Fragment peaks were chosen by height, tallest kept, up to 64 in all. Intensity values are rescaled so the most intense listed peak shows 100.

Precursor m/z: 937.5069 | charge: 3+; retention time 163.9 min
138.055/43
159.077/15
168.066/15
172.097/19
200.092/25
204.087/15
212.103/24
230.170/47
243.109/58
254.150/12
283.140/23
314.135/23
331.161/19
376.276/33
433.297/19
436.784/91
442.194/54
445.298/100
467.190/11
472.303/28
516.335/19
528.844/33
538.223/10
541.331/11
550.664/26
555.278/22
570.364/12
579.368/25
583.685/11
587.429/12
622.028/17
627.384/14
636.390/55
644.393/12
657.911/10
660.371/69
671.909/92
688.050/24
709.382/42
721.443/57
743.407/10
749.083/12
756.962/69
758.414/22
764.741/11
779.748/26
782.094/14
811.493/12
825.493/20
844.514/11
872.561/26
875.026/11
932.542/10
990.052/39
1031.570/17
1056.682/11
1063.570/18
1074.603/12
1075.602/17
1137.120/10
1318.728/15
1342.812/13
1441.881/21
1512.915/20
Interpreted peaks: 230.170 cleaved tag; 283.140 PNA internal; 436.784 b4++; 467.190 HVDD internal; 472.303 b5++; 528.844 b6++; 570.364 b7-H2O++; 579.368 b7++; 587.429 b1; 627.384 b8-H2O++; 636.390 b8++; 671.909 b9++; 721.443 b10++; 756.962 b11++; 825.493 b12++; 872.561 b4; 875.026 b13++; 932.542 b14++; 990.052 b15++; 1056.682 b6; 1063.570 b16++; 1342.812 b9; 1441.881 b10; 1512.915 b11
Leading candidate: (tmt)-K(tmt)VADALTNAVAHVDDM(ox)PNALSAL 0.98
Elemental formula: C116[13C]8H206N30[15N]2O39S
Calculated monoisotopic mass: 2809.5050 Da
Precursor error: -2.2 ppm
Intensity explained: 45%
Backbone bonds with an ion: 14 of 22
From protein: Hemoglobin subunit alpha (HBA1, P69905)
Termini: one end was not made by the enzyme
Residues whose order the peaks leave open: V2-D4, P17-L23

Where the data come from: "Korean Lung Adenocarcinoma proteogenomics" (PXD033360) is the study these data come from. The sample originates from Homo sapiens. The sample: material: lung tissue; clinical group: never-smoker lung adenocarcinoma without EGFR or ALK alteration; extract: tryptic peptides, high-pH reversed-phase fraction, global proteome; fraction: 6. Proteins were subjected to digestion with trypsin. Spectra from Q Exactive, fragmentation method HCD.